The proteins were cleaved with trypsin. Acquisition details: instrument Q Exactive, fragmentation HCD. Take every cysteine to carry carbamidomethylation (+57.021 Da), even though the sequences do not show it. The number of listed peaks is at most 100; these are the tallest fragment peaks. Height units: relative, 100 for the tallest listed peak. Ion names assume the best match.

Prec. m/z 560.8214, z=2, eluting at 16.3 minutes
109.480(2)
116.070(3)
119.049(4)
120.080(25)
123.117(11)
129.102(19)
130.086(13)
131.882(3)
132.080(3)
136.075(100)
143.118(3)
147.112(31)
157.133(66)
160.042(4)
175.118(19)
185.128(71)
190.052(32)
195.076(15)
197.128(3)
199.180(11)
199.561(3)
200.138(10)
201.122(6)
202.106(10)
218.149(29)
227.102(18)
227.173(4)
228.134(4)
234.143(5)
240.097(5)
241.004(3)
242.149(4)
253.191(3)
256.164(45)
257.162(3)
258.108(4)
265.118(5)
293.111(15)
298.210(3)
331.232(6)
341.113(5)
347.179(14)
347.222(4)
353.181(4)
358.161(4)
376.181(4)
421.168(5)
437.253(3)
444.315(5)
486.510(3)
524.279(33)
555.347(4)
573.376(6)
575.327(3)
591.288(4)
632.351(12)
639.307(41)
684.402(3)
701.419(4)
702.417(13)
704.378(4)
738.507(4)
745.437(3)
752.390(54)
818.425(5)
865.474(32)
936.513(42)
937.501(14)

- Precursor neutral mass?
  1119.628 Da, from (m/z − 1.00728) × 2.

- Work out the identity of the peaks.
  {"175.118": "y1+ +R", "437.253": "y3+ +YV", "524.279": "y4+ +S", "639.307": "y5+ +D", "752.390": "y6+ +L", "865.474": "y7+ +L", "936.513": "y8+ +A", "185.128": "b2+ +AL", "256.164": "b3+ +A", "257.162": "y2-NH3+", "157.133": "a2+", "199.180": "internal-LL-CO", "227.173": "internal-LL", "298.210": "internal-LAL", "136.075": "immonium Y"}

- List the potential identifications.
  #1 ALALLDSYVR: near certain, 99%

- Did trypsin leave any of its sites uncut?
  No.

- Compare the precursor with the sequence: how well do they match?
  We calculate m/z 560.8217, so the error is -0.5 ppm.

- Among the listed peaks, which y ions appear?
  y1, y3, y4, y5, y6, y7 and y8.